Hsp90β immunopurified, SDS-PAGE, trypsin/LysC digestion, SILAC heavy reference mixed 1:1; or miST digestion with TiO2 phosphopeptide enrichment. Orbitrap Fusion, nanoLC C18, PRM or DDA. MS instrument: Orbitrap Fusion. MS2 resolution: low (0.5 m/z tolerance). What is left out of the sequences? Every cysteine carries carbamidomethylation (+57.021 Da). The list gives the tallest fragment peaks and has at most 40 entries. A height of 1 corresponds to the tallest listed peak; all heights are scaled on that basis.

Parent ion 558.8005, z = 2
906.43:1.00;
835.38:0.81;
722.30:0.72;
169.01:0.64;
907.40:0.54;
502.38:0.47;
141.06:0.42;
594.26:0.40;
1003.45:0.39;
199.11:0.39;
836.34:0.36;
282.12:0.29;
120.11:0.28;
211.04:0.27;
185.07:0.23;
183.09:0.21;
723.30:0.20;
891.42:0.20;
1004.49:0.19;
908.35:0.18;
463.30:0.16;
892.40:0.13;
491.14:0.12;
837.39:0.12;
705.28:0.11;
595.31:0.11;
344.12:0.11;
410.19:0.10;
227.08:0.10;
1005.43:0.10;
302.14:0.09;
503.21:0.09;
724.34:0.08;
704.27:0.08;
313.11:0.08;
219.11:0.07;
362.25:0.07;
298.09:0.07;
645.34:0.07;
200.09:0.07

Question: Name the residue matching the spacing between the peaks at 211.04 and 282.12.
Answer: Peak-to-peak difference 71.08; matches alanine (A), residue mass 71.04.

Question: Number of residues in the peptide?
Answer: Residue count: 9.

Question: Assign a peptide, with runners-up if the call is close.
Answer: LPALQMFMR(+10.01) (firm)

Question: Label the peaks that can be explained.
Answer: 120.11 F immonium; 183.09 a2; 185.07 y1; 211.04 b2; 282.12 b3; 298.09 y2-H2O; 463.30 y3; 502.38 y8^2; 594.26 y4; 595.31 y4 isotope; 704.27 y5-H2O; 705.28 y5-NH3; 722.30 y5; 723.30 y5 isotope; 835.38 y6; 836.34 y6 isotope; 906.43 y7; 907.40 y7 isotope; 1003.45 y8; 1004.49 y8 isotope

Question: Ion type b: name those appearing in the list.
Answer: b2 and b3.

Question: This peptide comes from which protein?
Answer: 55 kDa erythrocyte membrane protein (MPP1, Q00013), residues 156 to 164.

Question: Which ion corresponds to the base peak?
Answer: What appears at m/z 906.43 is y7, namely the last 7 residues (ALQMFMR), charge 1+.

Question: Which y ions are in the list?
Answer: y1, y3, y4, y5, y6, y7 and y8.